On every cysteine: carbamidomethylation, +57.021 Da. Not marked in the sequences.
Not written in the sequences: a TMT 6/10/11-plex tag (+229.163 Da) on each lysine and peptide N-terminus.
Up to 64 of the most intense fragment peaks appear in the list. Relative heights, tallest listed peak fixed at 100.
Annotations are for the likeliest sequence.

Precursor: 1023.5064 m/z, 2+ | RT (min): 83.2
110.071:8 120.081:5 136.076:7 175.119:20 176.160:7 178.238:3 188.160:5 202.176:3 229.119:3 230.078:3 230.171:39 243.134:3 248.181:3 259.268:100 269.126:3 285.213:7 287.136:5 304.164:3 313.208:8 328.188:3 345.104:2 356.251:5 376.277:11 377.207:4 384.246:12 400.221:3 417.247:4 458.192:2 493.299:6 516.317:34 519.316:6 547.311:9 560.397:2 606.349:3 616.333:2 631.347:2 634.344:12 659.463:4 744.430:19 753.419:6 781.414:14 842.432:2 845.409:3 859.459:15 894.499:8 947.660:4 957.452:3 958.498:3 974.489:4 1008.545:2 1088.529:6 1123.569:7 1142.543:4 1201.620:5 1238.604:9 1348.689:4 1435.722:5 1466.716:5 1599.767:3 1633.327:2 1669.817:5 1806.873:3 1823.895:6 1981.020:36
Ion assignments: 175.119 -> y(1); 304.164 -> y(2); 417.247 -> y(3); 516.317 -> y(4); 631.347 -> y(5); 744.430 -> y(6); 859.459 -> y(7); 974.489 -> y(8); 1088.529 -> y(9); 1201.620 -> y(10); 1348.689 -> y(11); 1435.722 -> y(12); 1669.817 -> y(14); 377.207 -> b(1); 845.409 -> b(5); 958.498 -> b(6); 287.136 -> y(2)-NH3; 400.221 -> y(3)-NH3; 842.432 -> y(7)-NH3; 957.452 -> y(8)-NH3; 384.246 -> b(2)-CH4SO; 547.311 -> b(3)-CH4SO; 634.344 -> b(4)-CH4SO; 781.414 -> b(5)-CH4SO; 894.499 -> b(6)-CH4SO; 1008.545 -> b(7)-CH4SO; 1123.569 -> b(8)-CH4SO; 1238.604 -> b(9)-CH4SO; 1466.716 -> b(11)-CH4SO; 328.188 -> IDV internal; 345.104 -> NDD internal; 458.192 -> LNDD internal; 120.081 -> immonium F; 136.076 -> immonium Y; 230.171 -> intact tag
Rank 1: M[Oxidation]AYSFLNDDIDVIER
Reliability: 0.99
Modified residues: oxidation on M1 | Calculated mass: 2044.9978 Da | Precursor mass error: +0.2 ppm | Matched intensity: 52% | Protein: Heptaprenyl diphosphate synthase component 2 (hepT, P31114) | Protein positions: 33-47 | Organism: Bacillus subtilis | Neutral mass: 2044.998 Da

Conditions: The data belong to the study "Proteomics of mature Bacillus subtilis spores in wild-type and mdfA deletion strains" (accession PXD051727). The material is from Bacillus subtilis PY79. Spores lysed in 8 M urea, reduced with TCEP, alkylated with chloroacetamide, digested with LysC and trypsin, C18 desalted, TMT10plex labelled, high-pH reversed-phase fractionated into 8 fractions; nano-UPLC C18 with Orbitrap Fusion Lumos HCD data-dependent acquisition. Recorded for this sample: strain: PY79; material: mature spores; extract: high pH reversed-phase peptide fraction; fraction: 2. Protein cleavage by trypsin.